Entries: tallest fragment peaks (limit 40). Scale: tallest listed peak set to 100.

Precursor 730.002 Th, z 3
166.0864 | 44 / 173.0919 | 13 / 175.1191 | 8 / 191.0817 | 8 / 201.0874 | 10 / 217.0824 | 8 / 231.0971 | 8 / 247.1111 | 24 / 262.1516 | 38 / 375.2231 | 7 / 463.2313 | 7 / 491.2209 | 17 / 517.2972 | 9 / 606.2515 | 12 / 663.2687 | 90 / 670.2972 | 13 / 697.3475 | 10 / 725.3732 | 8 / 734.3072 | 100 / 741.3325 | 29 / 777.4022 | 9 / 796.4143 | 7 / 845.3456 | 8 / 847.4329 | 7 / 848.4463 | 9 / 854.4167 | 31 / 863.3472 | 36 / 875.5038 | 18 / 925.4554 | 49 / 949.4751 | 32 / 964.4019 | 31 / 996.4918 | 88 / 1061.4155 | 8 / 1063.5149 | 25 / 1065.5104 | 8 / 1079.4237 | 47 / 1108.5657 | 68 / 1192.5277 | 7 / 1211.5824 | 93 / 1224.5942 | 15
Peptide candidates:
- AEGFQHALAALDTEAGDNDSR 99%
Modifications: none
Chemical formula: C90H138N28O36
Calculated mass: 2186.9829 Da
Bond coverage: 15 of 20
Taxon: Trichoplusia ni
Neutral mass: 2186.984 Da
Stretches of unproven order: A1-E2, G3-H6, N18-D19
Labelled peaks: 175.1191 -> y1 | 262.1516 -> y2 | 491.2209 -> y4 | 606.2515 -> y5 | 663.2687 -> y6 | 734.3072 -> y7 | 863.3472 -> y8 | 964.4019 -> y9 | 1079.4237 -> y10 | 201.0874 -> b2 | 670.2972 -> b6 | 741.3325 -> b7 | 854.4167 -> b8 | 925.4554 -> b9 | 463.2313 -> b9++ | 996.4918 -> b10 | 1224.5942 -> b12 | 845.3456 -> y8-H2O | 1061.4155 -> y10-H2O | 173.0919 -> a2 | 217.0824 -> int(DT) | 231.0971 -> int(TE)

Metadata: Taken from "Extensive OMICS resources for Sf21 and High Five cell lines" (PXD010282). The study's record names Spodoptera frugiperda and Trichoplusia ni. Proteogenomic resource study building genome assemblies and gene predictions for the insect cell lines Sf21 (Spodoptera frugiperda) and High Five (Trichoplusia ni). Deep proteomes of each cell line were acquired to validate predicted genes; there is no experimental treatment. Sample conditions: strain: High Five; material: cells; extract: tryptic peptides, high pH reversed-phase prefractionated; method: MaxQuant Andromeda peak list, HCD FTMS. The digest was prepared with trypsin. Fragments with a clear isotope pattern were recalculated as singly charged ions.